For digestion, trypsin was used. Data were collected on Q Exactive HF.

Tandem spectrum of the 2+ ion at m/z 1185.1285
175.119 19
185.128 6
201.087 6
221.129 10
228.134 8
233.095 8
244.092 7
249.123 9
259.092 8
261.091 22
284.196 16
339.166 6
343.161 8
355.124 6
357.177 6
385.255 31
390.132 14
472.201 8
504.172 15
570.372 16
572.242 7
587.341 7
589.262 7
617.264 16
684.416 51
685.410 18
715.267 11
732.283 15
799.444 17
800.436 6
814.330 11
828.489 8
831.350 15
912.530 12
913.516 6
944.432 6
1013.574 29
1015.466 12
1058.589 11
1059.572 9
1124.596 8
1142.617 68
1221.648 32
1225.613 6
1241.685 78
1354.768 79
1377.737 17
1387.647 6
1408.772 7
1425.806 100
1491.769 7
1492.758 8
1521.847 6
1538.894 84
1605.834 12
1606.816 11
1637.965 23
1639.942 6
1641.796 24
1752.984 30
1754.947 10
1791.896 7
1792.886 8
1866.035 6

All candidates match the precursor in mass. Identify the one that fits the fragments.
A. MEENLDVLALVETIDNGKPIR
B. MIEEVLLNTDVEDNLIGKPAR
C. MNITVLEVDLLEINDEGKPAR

Chosen: A (MEENLDVLALVETIDNGKPIR). Matched b and y ions per candidate: 22 for A, 1 for B and 2 for C.

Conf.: near certain
Fragment annotation: 175.119 y1, 185.128 internal LA, 228.134 internal NL, 233.095 a2, 244.092 internal EN, 259.092 internal EE, 261.091 b2, 284.196 internal VLA, 339.166 internal ENL-H2O, 343.161 internal NLD, 357.177 internal ENL, 385.255 y3, 390.132 b3, 472.201 internal ENLD, 504.172 b4, 570.372 y5, 589.262 a5, 617.264 b5, 684.416 y6, 715.267 b6-NH3, 732.283 b6, 799.444 y7, 814.330 b7-NH3, 831.350 b7, 912.530 y8, 944.432 b8, 1013.574 y9, 1015.466 b9, 1124.596 y10-H2O, 1142.617 y10, 1241.685 y11, 1354.768 y12, 1408.772 y13-NH3, 1425.806 y13, 1521.847 y14-NH3, 1538.894 y14, 1637.965 y15, 1752.984 y16